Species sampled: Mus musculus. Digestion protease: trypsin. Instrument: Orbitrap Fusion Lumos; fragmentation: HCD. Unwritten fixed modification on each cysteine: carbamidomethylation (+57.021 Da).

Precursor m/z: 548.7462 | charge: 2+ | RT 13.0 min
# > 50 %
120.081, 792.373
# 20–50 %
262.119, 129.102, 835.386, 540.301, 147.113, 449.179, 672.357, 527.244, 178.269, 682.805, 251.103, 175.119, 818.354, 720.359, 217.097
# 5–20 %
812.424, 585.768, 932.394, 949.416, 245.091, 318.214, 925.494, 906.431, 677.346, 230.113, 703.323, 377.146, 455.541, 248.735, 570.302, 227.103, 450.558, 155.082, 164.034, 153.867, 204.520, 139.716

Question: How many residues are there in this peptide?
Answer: 9 amino acid residues.

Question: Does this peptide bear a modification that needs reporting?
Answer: Yes, the peptide has carbamylation on K8.

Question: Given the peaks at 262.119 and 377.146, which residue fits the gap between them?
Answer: A gap of 115.027 fits aspartate (D), residue mass 115.027.

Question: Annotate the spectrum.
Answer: 147.11 -> y1, 318.21 -> y2, 720.36 -> y6, 835.39 -> y7, 949.42 -> y8, 262.12 -> b2, 377.15 -> b3, 129.10 -> y1-H2O, 703.32 -> y6-NH3, 818.35 -> y7-NH3, 932.39 -> y8-NH3, 245.09 -> b2-NH3, 120.08 -> imm F

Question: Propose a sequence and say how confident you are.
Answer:
* FNDGTDEK[+43.0058]K | 0.90

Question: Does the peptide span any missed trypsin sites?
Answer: No missed sites.

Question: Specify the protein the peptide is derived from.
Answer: ATP synthase F(1) complex subunit alpha, mitochondrial (Atp5f1a, Q03265), residues 232 to 240.